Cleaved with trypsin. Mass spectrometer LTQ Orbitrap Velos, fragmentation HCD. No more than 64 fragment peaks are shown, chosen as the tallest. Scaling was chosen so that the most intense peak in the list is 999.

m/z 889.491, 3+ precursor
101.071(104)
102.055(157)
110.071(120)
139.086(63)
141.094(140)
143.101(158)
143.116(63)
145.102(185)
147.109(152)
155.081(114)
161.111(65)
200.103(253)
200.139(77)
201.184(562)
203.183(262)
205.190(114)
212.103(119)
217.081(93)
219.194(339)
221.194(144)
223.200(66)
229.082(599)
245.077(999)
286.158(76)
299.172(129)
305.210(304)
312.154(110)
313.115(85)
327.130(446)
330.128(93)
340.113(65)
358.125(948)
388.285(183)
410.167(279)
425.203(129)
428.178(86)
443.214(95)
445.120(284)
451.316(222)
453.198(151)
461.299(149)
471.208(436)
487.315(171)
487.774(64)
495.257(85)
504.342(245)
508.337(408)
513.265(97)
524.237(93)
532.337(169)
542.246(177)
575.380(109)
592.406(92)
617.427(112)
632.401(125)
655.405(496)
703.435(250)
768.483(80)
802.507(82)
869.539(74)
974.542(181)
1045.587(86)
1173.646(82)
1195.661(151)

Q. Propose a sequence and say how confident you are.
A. (+42.01)-ADEIAK(+304.21)AQVAQPGGDTIFGK(+304.21)
Conf.: very high, 99%

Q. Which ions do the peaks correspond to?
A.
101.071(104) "imm Q"
102.055(157) "imm E"
110.071(120) "n/a"
139.086(63) "n/a"
141.094(140) "n/a"
143.101(158) "n/a"
143.116(63) "n/a"
145.102(185) "n/a"
147.109(152) "n/a"
155.081(114) "n/a"
161.111(65) "n/a"
200.103(253) "n/a"
200.139(77) "n/a"
201.184(562) "n/a"
203.183(262) "n/a"
205.190(114) "n/a"
212.103(119) "int PGG"
217.081(93) "n/a"
219.194(339) "n/a"
221.194(144) "n/a"
223.200(66) "n/a"
229.082(599) "b2"
245.077(999) "n/a"
286.158(76) "n/a"
299.172(129) "int AQV"
305.210(304) "tag ion"
312.154(110) "n/a"
313.115(85) "n/a"
327.130(446) "int PGGD"
330.128(93) "a3"
340.113(65) "b3-H2O"
358.125(948) "b3"
388.285(183) "n/a"
410.167(279) "n/a"
425.203(129) "n/a"
428.178(86) "int PGGDT"
443.214(95) "a4"
445.120(284) "n/a"
451.316(222) "y1"
453.198(151) "b4-H2O"
461.299(149) "n/a"
471.208(436) "b4"
487.315(171) "n/a"
487.774(64) "b6²⁺"
495.257(85) "n/a"
504.342(245) "n/a"
508.337(408) "y2"
513.265(97) "n/a"
524.237(93) "b5-H2O"
532.337(169) "n/a"
542.246(177) "b5"
575.380(109) "int AK(+304.21)A"
592.406(92) "n/a"
617.427(112) "int IAK(+304.21)"
632.401(125) "int K(+304.21)AQ"
655.405(496) "y3"
703.435(250) "int AK(+304.21)AQ"
768.483(80) "y4"
802.507(82) "n/a"
869.539(74) "y5"
974.542(181) "b6"
1045.587(86) "b7"
1173.646(82) "b8"
1195.661(151) "y9"

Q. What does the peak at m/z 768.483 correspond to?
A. m/z 768.483 is y4: the last 4 residues (IFGK), charge 1+.

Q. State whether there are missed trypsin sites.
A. Yes; the enzyme missed 1, after K6.